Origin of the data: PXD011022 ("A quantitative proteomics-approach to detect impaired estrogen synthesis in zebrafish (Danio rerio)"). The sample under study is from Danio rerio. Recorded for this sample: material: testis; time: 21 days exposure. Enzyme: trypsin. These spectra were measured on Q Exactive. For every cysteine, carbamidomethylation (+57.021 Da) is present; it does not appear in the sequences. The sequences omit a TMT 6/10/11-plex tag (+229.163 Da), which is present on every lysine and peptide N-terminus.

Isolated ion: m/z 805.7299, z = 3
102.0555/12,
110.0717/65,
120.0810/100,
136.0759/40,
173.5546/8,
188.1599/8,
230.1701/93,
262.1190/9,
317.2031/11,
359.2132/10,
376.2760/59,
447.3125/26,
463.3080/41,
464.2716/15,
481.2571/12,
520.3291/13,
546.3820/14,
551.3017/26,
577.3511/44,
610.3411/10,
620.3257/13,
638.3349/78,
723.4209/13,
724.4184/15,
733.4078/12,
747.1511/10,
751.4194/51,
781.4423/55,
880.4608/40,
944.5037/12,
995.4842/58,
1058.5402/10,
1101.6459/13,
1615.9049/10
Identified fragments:
120.0810 → immonium F
230.1701 → cleaved tag
638.3349 → b4
376.2760 → y1
995.4842 → b7
781.4423 → y5
751.4194 → b5
577.3511 → y3
463.3080 → y2
136.0759 → immonium Y
880.4608 → b6
551.3017 → b3
724.4184 → y4
464.2716 → b2
723.4209 → a5
620.3257 → b4-H2O
733.4078 → b5-H2O
944.5037 → y6
102.0555 → immonium E
317.2031 → b1
610.3411 → a4
1058.5402 → y7
262.1190 → int(FN)
Suggested sequence: SFSSLEDSQFNYGFNSK
Chance of being right: 0.75
Neutral mass: 2414.168 Da